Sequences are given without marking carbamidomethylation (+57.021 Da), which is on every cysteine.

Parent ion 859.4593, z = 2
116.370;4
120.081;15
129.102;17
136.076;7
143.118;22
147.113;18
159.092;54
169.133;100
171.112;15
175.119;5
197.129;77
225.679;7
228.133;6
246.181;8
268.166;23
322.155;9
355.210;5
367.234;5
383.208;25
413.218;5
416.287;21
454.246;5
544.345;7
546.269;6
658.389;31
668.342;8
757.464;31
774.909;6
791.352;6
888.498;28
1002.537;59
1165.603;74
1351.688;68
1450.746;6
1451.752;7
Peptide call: AVPVWYNMVNQGLVK (firm, 99%)
Formula: C80H124N20O20S; Mass error: +1.1 ppm; Bonds covered: 12 of 14; Source protein: Aspartic proteinase (LOC101258673, A0A3Q7HDP5); Position in protein: 205-219; Species: Solanum lycopersicum; Order taken from the database: A1-V2, G12-L13
Assignments: 129.102 [y1-H2O+], 136.076 [Imm-Y], 143.118 [a2+], 147.113 [y1+], 159.092 [Imm-W], 169.133 [internal VP-CO], 171.112 [b2+], 197.129 [internal VP], 246.181 [y2+], 268.166 [b3+], 367.234 [b4+], 383.208 [internal PVW], 416.287 [y4+], 544.345 [y5+], 546.269 [internal PVWY], 658.389 [y6+], 757.464 [y7+], 791.352 [internal PVWYNM], 888.498 [y8+], 1002.537 [y9+], 1165.603 [y10+], 1351.688 [y11+], 1450.746 [y12+], 1451.752 [y12+ 13C]

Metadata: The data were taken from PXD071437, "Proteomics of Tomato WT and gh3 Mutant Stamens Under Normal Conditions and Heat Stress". Material from Solanum lycopersicum was analysed. Conditions of this sample: strain: Micro-Tom; material: stamens from 10 mm floral buds. Protease used: trypsin. The data come from Q Exactive.